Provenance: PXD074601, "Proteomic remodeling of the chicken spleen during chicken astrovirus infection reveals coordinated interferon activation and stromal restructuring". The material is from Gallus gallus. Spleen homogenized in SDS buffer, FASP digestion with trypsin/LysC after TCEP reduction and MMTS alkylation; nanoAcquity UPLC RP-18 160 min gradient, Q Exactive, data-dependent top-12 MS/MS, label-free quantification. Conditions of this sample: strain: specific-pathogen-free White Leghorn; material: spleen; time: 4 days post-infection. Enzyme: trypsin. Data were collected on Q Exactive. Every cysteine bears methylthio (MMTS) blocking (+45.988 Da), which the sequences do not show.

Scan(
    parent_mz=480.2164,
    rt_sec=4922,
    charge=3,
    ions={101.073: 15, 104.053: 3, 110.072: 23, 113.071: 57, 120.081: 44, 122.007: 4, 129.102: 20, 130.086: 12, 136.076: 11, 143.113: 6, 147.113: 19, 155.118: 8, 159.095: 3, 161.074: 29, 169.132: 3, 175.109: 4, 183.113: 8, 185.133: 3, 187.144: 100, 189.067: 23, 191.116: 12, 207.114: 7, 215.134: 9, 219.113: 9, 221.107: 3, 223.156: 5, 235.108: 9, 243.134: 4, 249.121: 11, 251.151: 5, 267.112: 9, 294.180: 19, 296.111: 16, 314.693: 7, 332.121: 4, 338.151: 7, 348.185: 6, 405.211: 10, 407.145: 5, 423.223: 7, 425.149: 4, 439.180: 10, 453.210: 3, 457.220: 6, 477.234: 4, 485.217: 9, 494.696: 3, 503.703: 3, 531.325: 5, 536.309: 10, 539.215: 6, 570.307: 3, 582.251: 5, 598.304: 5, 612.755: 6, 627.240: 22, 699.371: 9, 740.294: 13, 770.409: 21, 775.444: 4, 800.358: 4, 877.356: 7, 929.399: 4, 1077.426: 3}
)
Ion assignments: 147.113 (y1), 296.111 (y2), 425.149 (y3), 740.294 (y6), 877.356 (y7), 439.180 (y7++), 503.703 (y8++), 1077.426 (y9), 539.215 (y9++), 612.755 (y10++), 129.102 (y1-H2O), 130.086 (y1-NH3), 407.145 (y3-H2O), 494.696 (y8-H2O++), 187.144 (a2), 453.210 (int. HISD), 485.217 (int. FAEH), 110.072 (Imm-H), 120.081 (Imm-F)
Sequences that fit:
* TIFAEHISDECK | near certain, 99%
Cleavages seen: 8 of 11
Residues the ladder does not order: T1-I2, I7-D9
Another precursor seems to contribute: GMAYIEFK, charge 2, m/z 479.74; its peaks: 294.180 (y2), 423.223 (y3), 536.309 (y4), 699.371 (y5), 770.409 (y6)